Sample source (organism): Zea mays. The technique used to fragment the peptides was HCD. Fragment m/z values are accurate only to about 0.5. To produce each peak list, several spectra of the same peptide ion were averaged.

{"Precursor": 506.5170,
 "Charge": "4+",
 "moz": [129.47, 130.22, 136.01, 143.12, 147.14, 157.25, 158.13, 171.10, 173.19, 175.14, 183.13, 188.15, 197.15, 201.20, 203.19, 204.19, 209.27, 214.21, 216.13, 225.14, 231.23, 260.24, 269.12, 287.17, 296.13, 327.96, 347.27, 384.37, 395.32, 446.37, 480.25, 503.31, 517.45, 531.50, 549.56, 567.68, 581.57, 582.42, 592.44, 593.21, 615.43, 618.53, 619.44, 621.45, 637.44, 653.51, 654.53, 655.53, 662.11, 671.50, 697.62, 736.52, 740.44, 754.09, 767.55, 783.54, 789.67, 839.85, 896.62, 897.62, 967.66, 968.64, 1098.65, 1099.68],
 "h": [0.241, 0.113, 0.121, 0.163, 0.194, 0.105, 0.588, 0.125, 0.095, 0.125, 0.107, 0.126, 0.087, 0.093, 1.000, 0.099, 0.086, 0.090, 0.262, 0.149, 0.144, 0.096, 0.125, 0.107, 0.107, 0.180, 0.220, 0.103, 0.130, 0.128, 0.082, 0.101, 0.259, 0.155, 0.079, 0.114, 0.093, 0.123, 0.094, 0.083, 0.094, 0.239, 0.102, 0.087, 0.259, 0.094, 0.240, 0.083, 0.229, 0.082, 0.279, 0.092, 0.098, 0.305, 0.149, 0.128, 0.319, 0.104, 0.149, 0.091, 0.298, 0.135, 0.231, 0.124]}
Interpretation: MVNTALASHMAEIHAVSIK 99%
Modifications: none
Molecular formula: C87H147N25O26S2
Calculated mass: 2022.0391 Da
Bond coverage: 14 of 18
Order taken from the database: M1-V2, N3-L6
Peak identities: y1-NH3 = 130.22; y1 = 147.14; a2 = 203.19; b2 = 231.23; y2 = 260.24; y6++ = 327.96; y3 = 347.27; y7++ = 384.37; y4 = 446.37; y14+++ or b14+++ = 503.31; y5 = 517.45; y10++ = 549.56; y11++ = 618.53; y6-NH3 = 637.44; y6 = 654.53; y6 isotope = 655.53; y12++ = 662.11; y13++ = 697.62; b14++ or y14++ = 754.09; y7 = 767.55; y15++ or b15++ = 789.67; y8 = 896.62; y8 isotope = 897.62; y9 = 967.66; y9 isotope = 968.64; y10 = 1098.65; y10 isotope = 1099.68